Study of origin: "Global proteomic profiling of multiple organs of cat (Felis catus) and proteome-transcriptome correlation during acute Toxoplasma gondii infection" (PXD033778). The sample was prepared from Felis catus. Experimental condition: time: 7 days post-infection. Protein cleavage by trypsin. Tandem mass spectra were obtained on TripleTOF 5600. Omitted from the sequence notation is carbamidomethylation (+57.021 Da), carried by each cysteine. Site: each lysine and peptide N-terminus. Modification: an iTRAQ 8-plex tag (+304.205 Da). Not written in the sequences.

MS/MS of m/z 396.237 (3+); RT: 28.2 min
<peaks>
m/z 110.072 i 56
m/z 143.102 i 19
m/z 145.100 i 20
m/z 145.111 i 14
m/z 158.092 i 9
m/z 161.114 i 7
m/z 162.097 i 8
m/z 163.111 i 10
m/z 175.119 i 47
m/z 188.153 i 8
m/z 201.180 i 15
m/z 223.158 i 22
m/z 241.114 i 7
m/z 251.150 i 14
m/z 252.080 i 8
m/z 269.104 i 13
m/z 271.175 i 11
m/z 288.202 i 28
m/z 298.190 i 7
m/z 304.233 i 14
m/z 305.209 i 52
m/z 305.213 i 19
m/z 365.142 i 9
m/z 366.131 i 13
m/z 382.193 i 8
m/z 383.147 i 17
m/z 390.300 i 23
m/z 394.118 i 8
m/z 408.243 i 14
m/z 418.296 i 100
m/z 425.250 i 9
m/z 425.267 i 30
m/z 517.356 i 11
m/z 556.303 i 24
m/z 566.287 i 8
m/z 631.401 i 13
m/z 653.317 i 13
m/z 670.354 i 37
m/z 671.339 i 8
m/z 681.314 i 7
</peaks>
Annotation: 175.119 y1 +R, 288.202 y2 +L, 425.267 y3 +H, 556.303 y4 +M, 670.354 y5 +N, 418.296 b1 +L, 517.356 b2 +V, 631.401 b3 +N, 158.092 y1-NH3, 271.175 y2-NH3, 408.243 y3-NH3, 653.317 y5-NH3, 390.300 a1, 241.114 internal MH-CO, 251.150 internal HL, 269.104 internal MH, 382.193 internal MHL, 383.147 internal NMH, 110.072 imm H, 305.213 cleaved tag
First choice: LVNMHLR
Match confidence: 99%
Modified residues: only the fixed ones
Formula: C45[13C]7H91N16[15N]O12S
Calculated mass: 1185.6959 Da
Share of listed intensity explained: 65%
Bond coverage: 6 of 6
Neutral mass: 1185.689 Da